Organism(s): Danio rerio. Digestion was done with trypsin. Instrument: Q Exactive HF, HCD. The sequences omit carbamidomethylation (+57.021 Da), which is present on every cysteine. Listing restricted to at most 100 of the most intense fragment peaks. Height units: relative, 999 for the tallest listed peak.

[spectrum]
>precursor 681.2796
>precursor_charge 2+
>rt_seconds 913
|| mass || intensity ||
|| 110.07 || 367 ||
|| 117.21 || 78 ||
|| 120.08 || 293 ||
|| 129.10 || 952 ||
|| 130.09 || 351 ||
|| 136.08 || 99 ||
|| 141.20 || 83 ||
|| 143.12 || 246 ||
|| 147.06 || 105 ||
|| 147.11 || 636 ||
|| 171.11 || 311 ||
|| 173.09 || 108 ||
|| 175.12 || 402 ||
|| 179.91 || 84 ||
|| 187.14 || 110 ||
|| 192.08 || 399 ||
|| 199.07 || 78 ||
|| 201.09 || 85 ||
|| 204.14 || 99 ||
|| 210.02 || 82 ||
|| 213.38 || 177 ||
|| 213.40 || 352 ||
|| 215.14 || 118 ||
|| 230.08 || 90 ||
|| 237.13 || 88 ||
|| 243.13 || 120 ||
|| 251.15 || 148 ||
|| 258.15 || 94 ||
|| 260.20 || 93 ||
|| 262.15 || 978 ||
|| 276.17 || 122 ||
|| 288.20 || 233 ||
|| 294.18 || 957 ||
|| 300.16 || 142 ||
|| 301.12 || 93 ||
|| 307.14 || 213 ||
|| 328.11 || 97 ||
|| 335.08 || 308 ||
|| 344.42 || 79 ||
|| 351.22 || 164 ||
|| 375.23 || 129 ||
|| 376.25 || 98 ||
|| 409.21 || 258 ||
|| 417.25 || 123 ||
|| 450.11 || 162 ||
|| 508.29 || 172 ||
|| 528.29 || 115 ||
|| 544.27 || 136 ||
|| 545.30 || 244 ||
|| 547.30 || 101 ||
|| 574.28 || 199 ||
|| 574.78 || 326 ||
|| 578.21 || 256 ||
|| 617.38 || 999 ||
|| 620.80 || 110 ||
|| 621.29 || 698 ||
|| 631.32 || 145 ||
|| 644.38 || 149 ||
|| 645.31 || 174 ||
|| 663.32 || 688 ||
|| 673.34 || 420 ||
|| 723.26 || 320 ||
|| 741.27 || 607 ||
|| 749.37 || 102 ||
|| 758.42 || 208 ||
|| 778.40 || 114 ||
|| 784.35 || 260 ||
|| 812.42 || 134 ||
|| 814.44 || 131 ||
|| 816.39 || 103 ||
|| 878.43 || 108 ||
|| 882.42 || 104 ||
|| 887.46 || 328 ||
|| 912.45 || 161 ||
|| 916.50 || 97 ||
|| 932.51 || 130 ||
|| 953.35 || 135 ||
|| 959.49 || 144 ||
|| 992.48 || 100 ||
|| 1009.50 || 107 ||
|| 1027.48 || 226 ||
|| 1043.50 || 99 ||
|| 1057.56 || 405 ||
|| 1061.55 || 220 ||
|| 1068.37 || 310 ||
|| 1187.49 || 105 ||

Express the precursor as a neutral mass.
Subtract 1.00728 from the m/z and multiply the result by 2: 1360.545 Da.

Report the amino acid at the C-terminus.
K = lysine.

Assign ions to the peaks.
120.08 = F immonium | 129.10 = y1-H2O | 130.09 = y1-NH3 | 136.08 = Y immonium | 147.06 = a1 | 147.11 = y1 | 294.18 = y2 | 335.08 = b2 | 409.21 = y3 | 450.11 = b3 | 578.21 = b4 | 621.29 = y5 | 723.26 = b5-H2O | 741.27 = b5 | 784.35 = y6 | 912.45 = y7 | 953.35 = b7 | 1027.48 = y8 | 1068.37 = b8 | 1187.49 = y9

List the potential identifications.
(+43.01)-MCDKYPDDFK
Match confidence: 0.85
Close rivals: something else (prob. 0.15)

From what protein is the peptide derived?
Dipeptidase (dpep1, F1QFU9), residues 111 to 120.

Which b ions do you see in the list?
b2, b3, b4, b5, b7 and b8.

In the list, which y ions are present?
y1, y2, y3, y5, y6, y7, y8 and y9.

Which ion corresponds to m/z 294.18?
The peak at m/z 294.18 comes from y2, that is, the last 2 residues (FK), charge 1+.